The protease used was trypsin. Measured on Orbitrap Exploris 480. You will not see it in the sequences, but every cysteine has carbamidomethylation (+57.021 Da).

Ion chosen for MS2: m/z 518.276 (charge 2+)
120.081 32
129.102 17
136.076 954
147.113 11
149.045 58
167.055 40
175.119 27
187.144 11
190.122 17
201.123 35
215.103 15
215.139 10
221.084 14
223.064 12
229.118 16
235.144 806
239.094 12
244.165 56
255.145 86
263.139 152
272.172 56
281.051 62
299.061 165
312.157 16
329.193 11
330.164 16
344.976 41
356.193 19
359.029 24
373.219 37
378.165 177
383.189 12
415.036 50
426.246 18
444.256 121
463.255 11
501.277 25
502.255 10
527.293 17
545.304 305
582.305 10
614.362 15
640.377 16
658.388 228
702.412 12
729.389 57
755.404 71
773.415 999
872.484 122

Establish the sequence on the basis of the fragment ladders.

Charge 2+ and m/z 518.276 put the neutral mass of the precursor at 1034.537 Da.

y ladder as read from the C-terminus, with water plus a proton (19.018) as the base:
y1 175.119: +156.101 = R
y2 272.172: +97.053 = P
y3 373.219: +101.047 = T
y4 444.256: +71.037 = A
y5 545.304: +101.048 = T
y6 658.388: +113.084 = L/I
y7 773.415: +115.027 = D
y8 872.484: +99.069 = V
Remaining mass between the last y ion and MH+: 163.06 = Y

b series from the N-terminal end, starting value H+ (1.007):
b2 263.139: +262.132 = a gap, perhaps V + Y
b3 378.165: +115.026 = D

The peptide in the match is YVDLTATPR, at 1034.540 Da by calculation. These steps cannot tell L from I.

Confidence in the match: 0.99
Marked peaks: {"imm. Y": 136.076, "y1+": 175.119, "internal-LT-CO": 187.144, "internal-DL-CO": 201.123, "internal-VD": 215.103, "internal-LT": 215.139, "internal-DL": 229.118, "a2+": 235.144, "y2-NH3+": 255.145, "b2+": 263.139, "y2+": 272.172, "internal-DLT-H2O": 312.157, "internal-DLT": 330.164, "y3-NH3+": 356.193, "y3+": 373.219, "b3+": 378.165, "y4-H2O+": 426.246, "y4+": 444.256, "y5-H2O+": 527.293, "y5+": 545.304, "y6-H2O+": 640.377, "y6+": 658.388, "y7-H2O+": 755.404, "y7+": 773.415, "y8+": 872.484}